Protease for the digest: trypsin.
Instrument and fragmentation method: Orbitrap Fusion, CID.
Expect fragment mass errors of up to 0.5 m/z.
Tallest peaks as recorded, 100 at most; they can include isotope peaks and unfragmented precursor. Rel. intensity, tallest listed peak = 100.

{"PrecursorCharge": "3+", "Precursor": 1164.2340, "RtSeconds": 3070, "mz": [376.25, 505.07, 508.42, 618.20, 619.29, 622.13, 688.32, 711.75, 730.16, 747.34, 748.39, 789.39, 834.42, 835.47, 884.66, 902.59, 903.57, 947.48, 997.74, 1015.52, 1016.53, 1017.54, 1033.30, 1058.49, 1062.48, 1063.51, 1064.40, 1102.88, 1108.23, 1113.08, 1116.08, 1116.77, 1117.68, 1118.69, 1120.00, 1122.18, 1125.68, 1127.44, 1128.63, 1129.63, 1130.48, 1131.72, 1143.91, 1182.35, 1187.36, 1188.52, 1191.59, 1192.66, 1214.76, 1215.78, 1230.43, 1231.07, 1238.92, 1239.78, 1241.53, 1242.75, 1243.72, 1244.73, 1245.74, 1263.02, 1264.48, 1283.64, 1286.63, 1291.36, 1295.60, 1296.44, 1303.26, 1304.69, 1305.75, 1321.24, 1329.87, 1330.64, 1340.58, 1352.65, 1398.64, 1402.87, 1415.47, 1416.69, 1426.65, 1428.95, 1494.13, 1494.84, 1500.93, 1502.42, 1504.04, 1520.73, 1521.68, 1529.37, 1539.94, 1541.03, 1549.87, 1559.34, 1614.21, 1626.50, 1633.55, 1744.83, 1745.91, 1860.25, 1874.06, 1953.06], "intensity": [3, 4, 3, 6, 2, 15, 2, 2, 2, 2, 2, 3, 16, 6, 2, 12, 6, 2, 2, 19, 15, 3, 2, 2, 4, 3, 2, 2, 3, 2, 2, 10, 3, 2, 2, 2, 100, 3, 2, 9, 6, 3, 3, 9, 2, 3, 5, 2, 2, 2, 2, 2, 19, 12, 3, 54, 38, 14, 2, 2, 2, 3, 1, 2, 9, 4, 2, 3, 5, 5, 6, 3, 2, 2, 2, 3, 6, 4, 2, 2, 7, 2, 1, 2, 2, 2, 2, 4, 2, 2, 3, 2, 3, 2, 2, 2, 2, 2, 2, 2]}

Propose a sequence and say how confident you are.
[TMT6plex]-DSQQTLINIPSLNDSDSEIEDISEIESNR
ID confidence: 0.99

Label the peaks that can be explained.
1242.75 b9, 1243.72 b9 M+1, 1238.92 y22^2, 1015.52 b7, 834.42 y7, 622.13 b9^2, 1016.53 b7 M+1, 902.59 b6, 1129.63 b8, 1295.60 y23^2, 1130.48 b8 M+1, 618.20 y5, 835.47 y7 M+1, 903.57 b6 M+1, 1191.59 y10, 1062.48 y9, 1304.69 y11, 1063.51 y9 M+1, 376.25 y3, 789.39 b5, 1192.66 y10 M+1, 1541.03 b12 M+1, 1116.08 y20-18^2, 947.48 y8, 1539.94 b12, 1520.73 y13, 1953.06 b16-18, 688.32 b4, 1521.68 y13 M+1, 747.34 y6, 619.29 y5 M+1

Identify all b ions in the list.
b4, b5, b6, b7, b8, b9 and b12.

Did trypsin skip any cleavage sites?
Zero.

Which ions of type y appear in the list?
y3, y5, y6, y7, y8, y9, y10, y11, y13, y22 and y23.

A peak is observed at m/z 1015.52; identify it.
Peak at m/z 1015.52, assigned b7: the first 7 residues (DSQQTLI), charge 1+.